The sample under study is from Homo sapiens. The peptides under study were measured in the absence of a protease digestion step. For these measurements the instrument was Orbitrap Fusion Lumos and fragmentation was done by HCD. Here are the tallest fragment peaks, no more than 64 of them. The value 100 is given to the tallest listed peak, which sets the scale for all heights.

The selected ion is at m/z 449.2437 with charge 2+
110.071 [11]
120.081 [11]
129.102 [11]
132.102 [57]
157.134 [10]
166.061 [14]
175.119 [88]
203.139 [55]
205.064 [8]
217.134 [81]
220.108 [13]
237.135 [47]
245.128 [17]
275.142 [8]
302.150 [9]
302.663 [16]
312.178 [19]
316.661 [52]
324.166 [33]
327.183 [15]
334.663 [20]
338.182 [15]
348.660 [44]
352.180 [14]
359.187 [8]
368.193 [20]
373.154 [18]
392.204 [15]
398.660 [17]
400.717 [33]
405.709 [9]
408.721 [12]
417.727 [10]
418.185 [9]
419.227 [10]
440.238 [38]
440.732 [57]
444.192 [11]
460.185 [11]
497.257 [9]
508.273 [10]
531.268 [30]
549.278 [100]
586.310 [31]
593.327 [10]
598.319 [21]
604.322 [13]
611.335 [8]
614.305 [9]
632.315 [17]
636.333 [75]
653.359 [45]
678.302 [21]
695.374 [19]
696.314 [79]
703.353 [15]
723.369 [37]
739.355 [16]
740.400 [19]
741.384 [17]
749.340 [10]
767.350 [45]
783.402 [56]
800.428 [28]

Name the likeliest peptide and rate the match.
  PFGAGRHR 0.99

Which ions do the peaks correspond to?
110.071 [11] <imm H>
120.081 [11] <imm F>
129.102 [11] <?>
132.102 [57] <?>
157.134 [10] <?>
166.061 [14] <?>
175.119 [88] <y1>
203.139 [55] <?>
205.064 [8] <?>
217.134 [81] <a2>
220.108 [13] <?>
237.135 [47] <?>
245.128 [17] <b2>
275.142 [8] <?>
302.150 [9] <b3>
302.663 [16] <?>
312.178 [19] <y2>
316.661 [52] <?>
324.166 [33] <?>
327.183 [15] <y6^2+>
334.663 [20] <?>
338.182 [15] <?>
348.660 [44] <?>
352.180 [14] <?>
359.187 [8] <?>
368.193 [20] <?>
373.154 [18] <?>
392.204 [15] <y7-NH3^2+>
398.660 [17] <?>
400.717 [33] <y7^2+>
405.709 [9] <?>
408.721 [12] <?>
417.727 [10] <?>
418.185 [9] <?>
419.227 [10] <?>
440.238 [38] <precursor-H2O^2+>
440.732 [57] <precursor-NH3^2+>
444.192 [11] <?>
460.185 [11] <?>
497.257 [9] <?>
508.273 [10] <y4-NH3>
531.268 [30] <?>
549.278 [100] <?>
586.310 [31] <b6>
593.327 [10] <?>
598.319 [21] <?>
604.322 [13] <?>
611.335 [8] <?>
614.305 [9] <?>
632.315 [17] <?>
636.333 [75] <y6-NH3>
653.359 [45] <y6>
678.302 [21] <?>
695.374 [19] <a7>
696.314 [79] <?>
703.353 [15] <?>
723.369 [37] <b7>
739.355 [16] <?>
740.400 [19] <?>
741.384 [17] <?>
749.340 [10] <?>
767.350 [45] <?>
783.402 [56] <y7-NH3>
800.428 [28] <y7>
Apparently also in the isolation window: VHSPAGM[Oxidation]AL, 2+, precursor 449.73. Ions: y1 132.102 | y2 203.139 | b2 237.135 | b3 324.166 | b6 549.278 | b7 696.314 | b8 767.350